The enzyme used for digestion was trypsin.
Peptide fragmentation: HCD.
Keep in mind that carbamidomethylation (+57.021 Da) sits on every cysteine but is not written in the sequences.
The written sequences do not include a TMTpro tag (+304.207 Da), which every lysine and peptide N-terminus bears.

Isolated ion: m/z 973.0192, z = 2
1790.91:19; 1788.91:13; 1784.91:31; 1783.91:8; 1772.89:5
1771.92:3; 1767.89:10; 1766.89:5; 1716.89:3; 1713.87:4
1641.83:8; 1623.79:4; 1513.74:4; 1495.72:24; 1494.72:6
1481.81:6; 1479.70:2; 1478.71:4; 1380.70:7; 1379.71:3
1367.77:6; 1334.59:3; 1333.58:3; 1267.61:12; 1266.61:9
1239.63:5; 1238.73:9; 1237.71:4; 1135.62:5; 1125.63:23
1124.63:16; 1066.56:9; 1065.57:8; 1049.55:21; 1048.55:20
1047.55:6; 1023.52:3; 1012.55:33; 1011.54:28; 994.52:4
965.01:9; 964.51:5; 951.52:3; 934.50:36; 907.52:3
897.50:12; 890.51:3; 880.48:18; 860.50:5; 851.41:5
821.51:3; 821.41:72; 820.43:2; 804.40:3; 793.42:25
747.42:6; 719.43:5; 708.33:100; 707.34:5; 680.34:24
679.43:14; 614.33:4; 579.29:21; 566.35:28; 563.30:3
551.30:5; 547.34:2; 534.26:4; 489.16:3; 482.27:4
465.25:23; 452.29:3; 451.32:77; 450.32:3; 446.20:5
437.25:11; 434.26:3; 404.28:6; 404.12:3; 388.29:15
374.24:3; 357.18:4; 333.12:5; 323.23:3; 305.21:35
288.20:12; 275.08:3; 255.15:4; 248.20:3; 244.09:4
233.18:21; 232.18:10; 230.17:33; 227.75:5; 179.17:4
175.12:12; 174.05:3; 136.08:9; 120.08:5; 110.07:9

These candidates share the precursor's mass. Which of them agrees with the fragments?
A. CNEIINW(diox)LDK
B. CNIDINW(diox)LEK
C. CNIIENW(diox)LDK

A (CNEIINW(diox)LDK). b and y ions matched: 16 for A, 4 for B and 12 for C.

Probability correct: 90%
Fragment annotation: internal-NE at 244.09, cleaved tag at 305.21, internal-NW(diox) at 333.12, internal-NEI at 357.18, a1 at 437.25, internal-INW(diox) at 446.20, y1 at 451.32, b1 at 465.25, a2 at 551.30, y2 at 566.35, b2 at 579.29, y3 at 679.43, a3 at 680.34, b3 at 708.33, a4 at 793.42, b4-NH3 at 804.40, b4 at 821.41, y4-NH3 at 880.48, y4 at 897.50, b5 at 934.50, p-NH3(2+) at 964.51, p-NH3(2+) M+1 at 965.01, y5-NH3 at 994.52, y5 at 1011.54, y5 M+1 at 1012.55, b6 at 1048.55, b6 M+1 at 1049.55, y6 at 1124.63, y7 at 1237.71, b7 at 1266.61, b7 M+1 at 1267.61, b8 at 1379.71, b9 at 1494.72